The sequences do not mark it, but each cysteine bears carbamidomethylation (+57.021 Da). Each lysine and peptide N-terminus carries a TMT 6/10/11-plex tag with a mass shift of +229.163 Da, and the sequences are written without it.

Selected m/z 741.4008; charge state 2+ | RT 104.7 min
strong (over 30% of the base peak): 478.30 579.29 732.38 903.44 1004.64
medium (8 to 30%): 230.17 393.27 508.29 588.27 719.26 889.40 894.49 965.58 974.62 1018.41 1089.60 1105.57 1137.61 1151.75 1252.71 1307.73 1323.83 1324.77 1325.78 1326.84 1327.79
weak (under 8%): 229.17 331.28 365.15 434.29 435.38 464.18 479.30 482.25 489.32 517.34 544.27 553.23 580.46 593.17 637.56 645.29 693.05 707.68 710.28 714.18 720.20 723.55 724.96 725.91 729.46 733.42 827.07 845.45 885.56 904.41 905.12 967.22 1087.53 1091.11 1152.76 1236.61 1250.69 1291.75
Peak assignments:
  331.28 b1
  489.32 a2
  508.29 y4
  517.34 b2
  588.27 b3
  645.29 b4
  729.46 b5-NH3
  732.38 precursor-H2O²⁺
  845.45 b6
  894.49 y8
  965.58 y9
  974.62 b7
  1137.61 b8
  1151.75 y10
  1152.76 y10 isotope
  1250.69 b9
  1307.73 b10
Candidate: TWAGTVEYLGR
Est. probability: 99%
PTMs: only the fixed ones
Molecular formula: C65[13C]4H105N16[15N]O19
Monoisotopic mass: 1480.7877 Da
Mass error: -0.5 ppm
Matched intensity: 24%
Backbone bonds with an ion: 9 of 10
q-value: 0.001
Source protein: Linear gramicidin synthase subunit C (PAPYR_2616, A0ABQ8UQN4)
Taxon: Paratrimastix pyriformis
Neutral mass: 1480.787 Da
Residues whose order the peaks leave open: T5-V6

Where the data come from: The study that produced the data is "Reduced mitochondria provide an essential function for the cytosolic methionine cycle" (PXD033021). The material is from Paratrimastix pyriformis. The sample: material: cells; tmt channels: differential centrifugation subcellular fractions (LOPIT). Protein digestion was performed with trypsin. Instrument: Orbitrap Fusion; fragmentation: CID. Fragments were measured at unit resolution, so match them within 0.5 m/z.